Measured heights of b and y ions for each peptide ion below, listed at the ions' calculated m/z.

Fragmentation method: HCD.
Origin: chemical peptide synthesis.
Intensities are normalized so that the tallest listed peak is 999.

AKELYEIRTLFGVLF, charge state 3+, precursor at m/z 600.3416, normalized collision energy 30
166.086 999 y_1
200.139 130 b_2
279.170 500 y_2
329.182 80 b_3
442.266 60 b_4
502.282 10 b_8++
552.806 40 b_9++
605.329 30 b_5
609.348 70 b_10++
682.882 50 b_11++
711.393 500 b_12++
734.372 30 b_6
760.927 370 b_13++
817.469 60 b_14++
847.456 10 b_7
1003.557 10 b_8
1217.689 10 b_10
1421.779 60 b_12
1520.847 30 b_13

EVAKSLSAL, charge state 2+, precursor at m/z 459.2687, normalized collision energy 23
132.102 999 y_1
203.139 420 y_2
229.118 150 b_2
290.171 120 y_3
345.213 20 y_7++
393.721 20 b_8++
394.747 20 y_8++
490.287 40 y_5
618.382 110 y_6
628.366 20 b_6
689.419 470 y_7
715.398 80 b_7
786.436 140 b_8
788.488 10 y_8

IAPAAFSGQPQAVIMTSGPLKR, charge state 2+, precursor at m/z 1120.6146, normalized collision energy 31
175.119 140 y_1
185.128 30 b_2
282.181 50 b_3
353.218 70 b_4
424.255 120 b_5
513.351 50 y_4
570.372 80 y_5
571.324 80 b_6
657.404 90 y_6
699.400 90 y_13++
715.377 30 b_8
758.452 110 y_7
835.456 20 y_16++
843.436 150 b_9
889.492 200 y_8
908.991 30 y_17++
944.509 40 y_18++
980.028 20 y_19++
1002.576 240 y_9
1028.554 380 y_20++
1064.073 50 y_21++
1101.645 120 y_10
1139.584 20 b_12
1172.682 100 y_11
1300.741 40 y_12
1351.737 10 b_14
1397.793 999 y_13
1525.852 60 y_14
1582.873 160 y_15
1669.905 160 y_16
1816.974 80 y_17
1888.011 20 y_18

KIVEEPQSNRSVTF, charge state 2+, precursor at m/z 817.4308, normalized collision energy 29
166.086 50 y_1
242.186 140 b_2
267.134 90 y_2
341.255 170 b_3
470.297 110 b_4
518.265 60 y_9++
591.317 40 b_10++
599.340 310 b_5
609.336 30 y_5
634.833 40 b_11++
684.367 260 b_12++
696.841 20 y_12++
723.378 40 y_6
734.891 290 b_13++
753.383 40 y_13++
810.410 80 y_7
824.451 30 b_7
911.483 20 b_8
938.469 40 y_8
1035.522 999 y_9
1164.564 260 y_10
1293.607 250 y_11
1367.728 20 b_12
1392.675 250 y_12
1505.759 30 y_13

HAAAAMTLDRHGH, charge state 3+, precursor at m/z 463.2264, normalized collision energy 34
156.077 999 y_1
209.103 819 b_2
213.098 280 y_2
253.633 100 y_4++
280.140 160 b_3
327.655 40 b_7++
350.157 120 y_3
351.178 280 b_4
367.688 60 y_6++
418.212 100 y_7++
422.215 470 b_5
483.732 70 y_8++
506.258 200 y_4
519.251 100 y_9++
519.761 110 b_10++
553.255 200 b_6
554.769 90 y_10++
590.288 140 y_11++
616.801 140 b_12++
621.285 340 y_5
625.807 270 y_12++
654.303 70 b_7
734.369 310 y_6
835.417 470 y_7
882.414 60 b_9
966.457 170 y_8
1037.495 80 y_9
1038.515 50 b_10

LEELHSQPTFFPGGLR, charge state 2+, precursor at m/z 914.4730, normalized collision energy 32
175.119 80 y_1
243.134 190 b_2
372.177 250 b_3
402.246 20 y_4
485.261 40 b_4
499.299 250 y_5
622.320 200 b_5
646.367 120 y_6
672.346 190 y_12++
709.352 160 b_6
728.888 30 y_13++
793.436 80 y_7
837.410 120 b_7
857.931 20 y_15++
894.483 50 y_8
991.536 999 y_9
1035.510 10 b_9
1119.595 240 y_10
1182.579 20 b_10
1206.627 549 y_11
1329.647 30 b_11
1343.686 180 y_12
1456.770 10 y_13

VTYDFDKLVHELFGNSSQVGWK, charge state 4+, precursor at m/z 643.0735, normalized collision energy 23
147.113 143 y_1
201.123 428 b_2
309.174 71 y_5++
333.192 71 y_2
352.690 143 y_6++
390.214 571 y_3
396.206 214 y_7++
453.227 143 y_8++
489.282 785 y_4
593.630 143 b_15+++
617.341 928 y_5
622.640 357 b_16+++
651.651 71 b_17+++
674.333 71 b_11++
704.373 571 y_6
727.360 71 b_19+++
730.875 71 b_12++
790.390 428 y_20+++
791.405 357 y_7
804.409 143 b_13++
824.073 71 y_21+++
832.920 428 b_14++
889.941 999 b_15++
933.457 285 b_16++
976.973 143 b_17++
1041.002 214 b_18++

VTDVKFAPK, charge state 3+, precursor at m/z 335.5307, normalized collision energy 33
147.113 320 y_1
201.123 40 b_2
244.166 999 y_2
295.687 60 y_5++
315.203 270 y_3
316.150 60 b_3
345.221 100 y_6++
402.734 60 y_7++
453.258 70 y_8++
462.271 370 y_4
590.366 370 y_5
689.434 130 y_6
804.461 60 y_7